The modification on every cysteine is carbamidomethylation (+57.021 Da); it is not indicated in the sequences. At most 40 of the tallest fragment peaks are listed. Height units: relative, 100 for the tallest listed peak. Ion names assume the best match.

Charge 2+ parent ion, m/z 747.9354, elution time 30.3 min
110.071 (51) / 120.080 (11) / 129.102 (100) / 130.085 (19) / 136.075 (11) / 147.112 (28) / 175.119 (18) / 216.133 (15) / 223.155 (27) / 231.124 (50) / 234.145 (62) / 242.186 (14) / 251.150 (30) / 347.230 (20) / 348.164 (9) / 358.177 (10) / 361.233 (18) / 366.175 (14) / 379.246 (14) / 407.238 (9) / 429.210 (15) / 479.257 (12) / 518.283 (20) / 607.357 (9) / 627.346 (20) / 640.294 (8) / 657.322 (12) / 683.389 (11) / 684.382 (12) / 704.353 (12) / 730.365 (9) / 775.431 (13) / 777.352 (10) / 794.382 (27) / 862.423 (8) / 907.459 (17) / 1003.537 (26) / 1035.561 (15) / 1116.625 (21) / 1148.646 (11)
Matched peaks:
- 147.112: y1 +K
- 234.145: y2 +S
- 347.230: y3 +I
- 775.431: y7
- 1003.537: y9 +DL
- 1116.625: y10 +L
- 627.346: y11++ +H
- 242.186: b2 +IK
- 379.246: b3 +H
- 607.357: b5 +LD
- 1035.561: b9
- 518.283: b9++
- 1148.646: b10 +L
- 129.102: y1-H2O
- 130.085: y1-NH3
- 216.133: y2-H2O
- 361.233: b3-H2O
- 223.155: HL-CO internal
- 251.150: HL internal
- 366.175: HLD internal
- 429.210: LSNN internal
- 110.071: imm(H)
Shortlist:
#1 IKHLDLSNNLISK (prob. 0.99)
PTMs: none
Calculated monoisotopic mass: 1493.8566 Da
Precursor error: -0.2 ppm
Matched intensity: 69%
Residues whose order the peaks leave open: I1-K2, S7-N9

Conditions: Recorded for this sample: run type: standard. The experiment used HCD for fragmentation. Source: synthetic peptides.